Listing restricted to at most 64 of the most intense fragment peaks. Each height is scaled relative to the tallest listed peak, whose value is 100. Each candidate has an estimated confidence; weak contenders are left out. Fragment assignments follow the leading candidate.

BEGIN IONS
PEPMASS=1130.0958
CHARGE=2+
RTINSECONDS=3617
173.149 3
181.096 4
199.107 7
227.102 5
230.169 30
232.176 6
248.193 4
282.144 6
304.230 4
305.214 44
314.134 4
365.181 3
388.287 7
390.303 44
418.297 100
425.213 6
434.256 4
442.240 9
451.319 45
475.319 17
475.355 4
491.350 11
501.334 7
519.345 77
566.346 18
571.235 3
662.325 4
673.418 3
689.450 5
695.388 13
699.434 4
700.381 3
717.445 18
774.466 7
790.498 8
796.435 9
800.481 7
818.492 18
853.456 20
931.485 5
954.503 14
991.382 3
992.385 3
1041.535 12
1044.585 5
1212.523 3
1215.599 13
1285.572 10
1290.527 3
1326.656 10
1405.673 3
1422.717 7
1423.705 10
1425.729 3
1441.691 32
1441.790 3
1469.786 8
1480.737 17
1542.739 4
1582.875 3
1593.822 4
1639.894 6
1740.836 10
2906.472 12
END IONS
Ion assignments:
- 451.319: y(1) +K(tmtpro)
- 566.346: y(2) +D
- 695.388: y(3) +E
- 796.435: y(4) +T
- 853.456: y(5) +G
- 954.503: y(6) +T
- 1041.535: y(7) +S
- 1215.599: y(9) +SS
- 1441.691: y(11) +PE
- 1542.739: y(12) +T
- 1740.836: y(14) +PT
- 418.297: b(1) +(tmtpro)-L
- 519.345: b(2) +T
- 717.445: b(4) +PT
- 818.492: b(5) +T
- 1044.585: b(7) +PE
- 501.334: b(2)-H2O
- 699.434: b(4)-H2O
- 800.481: b(5)-H2O
- 390.303: a(1)
- 491.350: a(2)
- 689.450: a(4)
- 790.498: a(5)
- 181.096: internal TP-H2O
- 199.107: internal TP
- 227.102: internal PE
- 314.134: internal PES
- 305.214: cleaved tag
Sequence: (tmtpro)-LTPTTPESSSTGTEDK(tmtpro)
ID confidence: 99%
Molecular formula: C83[13C]14H161N19[15N]4O37
Monoisotopic mass: 2258.1775 Da
Precursor mass error: -0.2 ppm
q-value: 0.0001
Protein match: Sequestosome-1 (Sqstm1, Q64337)
Location: 268-283
Protein's organism: Mus musculus
Observed mass: 2258.177 Da
Stretches of unproven order: P3-T4, P6-E7

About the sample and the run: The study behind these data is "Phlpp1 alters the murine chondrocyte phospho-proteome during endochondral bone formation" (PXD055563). Sample origin: Mus musculus. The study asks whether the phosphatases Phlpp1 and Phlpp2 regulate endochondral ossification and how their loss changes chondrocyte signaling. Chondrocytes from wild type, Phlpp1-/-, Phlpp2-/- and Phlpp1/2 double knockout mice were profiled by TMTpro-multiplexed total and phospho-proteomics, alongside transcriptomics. Recorded for this sample: material: chondrocytes; extract: total protein (unenriched); fraction: 11. Digested with trypsin. Acquisition was done on Orbitrap Fusion Lumos.